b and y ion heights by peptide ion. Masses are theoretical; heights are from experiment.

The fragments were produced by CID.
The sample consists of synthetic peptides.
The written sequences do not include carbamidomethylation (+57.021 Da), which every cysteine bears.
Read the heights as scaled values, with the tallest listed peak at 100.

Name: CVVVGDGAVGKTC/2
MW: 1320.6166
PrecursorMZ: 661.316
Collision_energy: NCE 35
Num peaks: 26
260.11 14 b2
280.10 28 y2
346.67 3 y7²⁺
359.17 41 b3
408.19 14 y3
458.24 23 b4
465.21 59 y4
482.23 3 y10²⁺
515.26 16 b5
531.77 8 y11²⁺
564.28 56 y5
572.29 100 b12²⁺
581.30 20 y12²⁺
630.29 61 b6
635.32 45 y6
687.31 8 b7
692.34 25 y7
758.35 36 b8
807.37 20 y8
857.42 61 b9
864.39 92 y9
914.44 20 b10
963.46 61 y10
1042.54 34 b11
1062.52 39 y11
1143.58 56 b12

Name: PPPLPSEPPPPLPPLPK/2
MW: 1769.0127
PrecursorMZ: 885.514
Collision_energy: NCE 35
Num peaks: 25
405.25 12 b4
454.30 1 y4
478.30 2 y9²⁺
502.30 3 b5
526.83 12 y10²⁺
551.36 28 y5
589.33 3 b6
683.39 17 y13²⁺
718.38 29 b7
739.93 3 y14²⁺
761.49 2 y7
788.46 4 y15²⁺
815.43 6 b8
836.99 100 y16²⁺
858.54 13 y8
955.60 7 y9
1009.54 1 b10
1052.65 72 y10
1181.69 2 y11
1219.67 37 b12
1268.72 3 y12
1316.72 1 b13
1365.78 32 y13
1526.86 13 b15
1575.91 9 y15

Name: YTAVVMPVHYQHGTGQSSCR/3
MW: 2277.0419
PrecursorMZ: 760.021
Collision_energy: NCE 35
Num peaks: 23
265.12 2 b2
319.14 1 y5²⁺
336.16 4 b3
435.22 7 b4
495.21 1 y9²⁺
509.21 1 y4
534.29 5 b5
637.27 1 y5
665.33 7 b6
694.29 2 y6
709.30 5 y12²⁺
713.85 5 b12²⁺
742.36 9 b13²⁺
792.89 1 b14²⁺
807.37 60 y14²⁺
852.36 3 y8
872.89 66 y15²⁺
922.42 100 y16²⁺
972.46 24 b18²⁺
989.42 2 y9
998.51 3 b9
1007.47 51 y18²⁺
1058.00 4 y19²⁺

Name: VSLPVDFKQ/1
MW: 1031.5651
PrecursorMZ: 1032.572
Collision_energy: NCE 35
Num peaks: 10
397.24 1 b4
422.24 21 y3
496.31 2 b5
537.27 16 y4
611.34 9 b6
733.39 100 y6
758.41 17 b7
846.47 28 y7
886.50 27 b8
933.50 3 y8

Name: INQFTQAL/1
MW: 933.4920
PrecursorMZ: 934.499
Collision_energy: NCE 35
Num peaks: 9
356.19 4 b3
432.25 4 y4
503.26 9 b4
579.31 6 y5
604.31 12 b5
707.37 14 y6
732.37 56 b6
803.40 100 b7
821.42 3 y7

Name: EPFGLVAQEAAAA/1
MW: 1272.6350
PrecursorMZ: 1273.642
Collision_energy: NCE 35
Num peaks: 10
631.30 1 y7
643.34 4 b6
714.38 5 b7
842.44 9 b8
843.46 1 y9
971.48 13 b9
1042.52 20 b10
1047.55 2 y11
1113.56 51 b11
1184.59 100 b12

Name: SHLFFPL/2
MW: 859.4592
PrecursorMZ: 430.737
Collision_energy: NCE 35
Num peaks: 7
229.15 81 y2
338.18 1 b3
365.19 96 b6²⁺
376.22 11 y3
485.25 12 b4
632.32 100 b5
729.37 2 b6

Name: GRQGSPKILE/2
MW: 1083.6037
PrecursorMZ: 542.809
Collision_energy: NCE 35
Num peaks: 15
214.13 2 b2
261.14 18 y2
292.15 2 b6²⁺
342.19 2 b3
356.20 9 b7²⁺
374.23 3 y3
399.21 15 b4
412.74 96 b8²⁺
469.28 100 b9²⁺
486.24 30 b5
502.32 2 y4
583.29 2 b6
599.38 10 y5
711.39 40 b7
824.47 32 b8